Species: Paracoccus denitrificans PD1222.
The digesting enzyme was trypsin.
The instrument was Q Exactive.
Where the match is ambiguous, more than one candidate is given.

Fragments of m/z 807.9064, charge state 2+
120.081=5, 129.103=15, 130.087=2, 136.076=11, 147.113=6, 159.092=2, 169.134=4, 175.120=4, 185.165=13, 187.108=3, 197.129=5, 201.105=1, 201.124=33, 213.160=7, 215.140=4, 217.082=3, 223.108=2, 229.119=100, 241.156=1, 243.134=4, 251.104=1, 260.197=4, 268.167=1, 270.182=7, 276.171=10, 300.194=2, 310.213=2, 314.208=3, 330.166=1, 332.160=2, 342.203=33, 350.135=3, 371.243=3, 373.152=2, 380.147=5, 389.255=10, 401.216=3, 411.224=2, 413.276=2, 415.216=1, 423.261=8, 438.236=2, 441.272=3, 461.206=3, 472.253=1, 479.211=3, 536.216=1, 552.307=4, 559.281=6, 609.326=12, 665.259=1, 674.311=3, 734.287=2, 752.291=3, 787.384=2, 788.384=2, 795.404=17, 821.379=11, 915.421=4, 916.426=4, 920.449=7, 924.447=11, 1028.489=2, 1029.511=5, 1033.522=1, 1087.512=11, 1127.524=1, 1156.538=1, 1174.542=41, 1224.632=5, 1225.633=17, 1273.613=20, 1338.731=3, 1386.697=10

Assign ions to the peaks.
147.113: y1 +K
260.197: y2 +L
423.261: y3 +Y
552.307: y4 +E
609.326: y5 +G
795.404: y6 +W
924.447: y7 +E
1087.512: y8 +Y
1174.542: y9 +S
1273.613: y10 +V
1386.697: y11 +I
229.119: b2 +VE
342.203: b3 +I
441.272: b4 +V
129.103: y1-H2O
130.087: y1-NH3
1156.538: y9-H2O
201.124: a2
314.208: a3
413.276: a4
185.165: int IV-CO
187.108: int VS
213.160: int IV
215.140: int EI-CO
223.108: int SY-CO
243.134: int EI
251.104: int SY
300.194: int IVS
350.135: int GEY
373.152: int EWG
380.147: int SYE
479.211: int VSYE
536.216: int YEWG
136.076: imm Y
159.092: imm W

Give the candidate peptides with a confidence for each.
VEIVSYEWGEYLK (prob. 99%)